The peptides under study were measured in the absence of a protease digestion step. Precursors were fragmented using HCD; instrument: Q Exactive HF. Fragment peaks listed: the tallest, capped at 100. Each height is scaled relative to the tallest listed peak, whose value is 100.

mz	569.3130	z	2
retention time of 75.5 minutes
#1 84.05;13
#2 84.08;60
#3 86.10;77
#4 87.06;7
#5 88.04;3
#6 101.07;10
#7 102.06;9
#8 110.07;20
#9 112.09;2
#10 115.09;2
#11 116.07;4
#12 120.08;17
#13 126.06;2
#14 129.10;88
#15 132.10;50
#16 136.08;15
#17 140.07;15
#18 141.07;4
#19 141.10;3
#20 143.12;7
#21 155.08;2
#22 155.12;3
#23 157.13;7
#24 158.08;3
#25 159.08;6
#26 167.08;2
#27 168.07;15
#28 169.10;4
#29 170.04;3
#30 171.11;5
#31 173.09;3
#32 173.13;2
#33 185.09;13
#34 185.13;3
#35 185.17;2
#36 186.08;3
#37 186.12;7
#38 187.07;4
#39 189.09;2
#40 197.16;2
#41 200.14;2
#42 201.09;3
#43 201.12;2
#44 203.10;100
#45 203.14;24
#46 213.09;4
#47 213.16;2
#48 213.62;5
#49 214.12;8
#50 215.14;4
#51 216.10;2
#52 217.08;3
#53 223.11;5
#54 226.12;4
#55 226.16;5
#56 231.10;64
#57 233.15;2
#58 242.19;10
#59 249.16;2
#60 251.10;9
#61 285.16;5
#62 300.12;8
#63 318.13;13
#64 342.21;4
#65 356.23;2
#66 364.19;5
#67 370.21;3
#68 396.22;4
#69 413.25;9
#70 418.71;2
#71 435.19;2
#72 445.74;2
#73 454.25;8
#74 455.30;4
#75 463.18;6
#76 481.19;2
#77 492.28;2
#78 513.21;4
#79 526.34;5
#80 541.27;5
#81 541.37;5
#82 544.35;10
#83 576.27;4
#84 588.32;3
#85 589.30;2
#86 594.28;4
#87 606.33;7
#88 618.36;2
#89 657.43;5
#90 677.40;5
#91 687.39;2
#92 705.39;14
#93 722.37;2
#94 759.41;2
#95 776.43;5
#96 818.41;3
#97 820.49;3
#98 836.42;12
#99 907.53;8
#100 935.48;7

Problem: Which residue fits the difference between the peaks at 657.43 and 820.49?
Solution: Observed 163.06, residue mass 163.06, matched to tyrosine (Y).

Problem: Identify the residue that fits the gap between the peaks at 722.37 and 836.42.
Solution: Between the peaks lies a gap of 114.05, matching asparagine (N), for which the residue mass is 114.04.

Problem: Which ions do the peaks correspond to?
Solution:
132.10: y1+
203.14: y2+
544.35: y5+
657.43: y6+
820.49: y7+
907.53: y8+
231.10: b2+
318.13: b3+
481.19: b4+
594.28: b5+
722.37: b6+
836.42: b7+
418.71: b7++
935.48: b8+
185.13: y2-H2O+
213.09: b2-H2O+
300.12: b3-H2O+
463.18: b4-H2O+
576.27: b5-H2O+
818.41: b7-H2O+
203.10: a2+
143.12: internal VA-CO
171.11: internal VA
186.12: internal NV-CO
189.09: internal ES-CO
214.12: internal NV
217.08: internal ES
223.11: internal SY-CO
242.19: internal LK
251.10: internal SY
285.16: internal NVA
342.21: internal KNV
356.23: internal LKN
364.19: internal SYL
413.25: internal KNVA
455.30: internal LKNV
492.28: internal SYLK
84.05: immonium E-H2O
84.08: immonium K-NH3
86.10: immonium L/I
87.06: immonium N
102.06: immonium E
136.08: immonium Y

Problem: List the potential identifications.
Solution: TESYLKNVAL 0.99

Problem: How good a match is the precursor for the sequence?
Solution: +3.3 ppm, based on a calculated m/z of 569.3111.

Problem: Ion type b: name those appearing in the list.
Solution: b2, b3, b4, b5, b6, b7 and b8.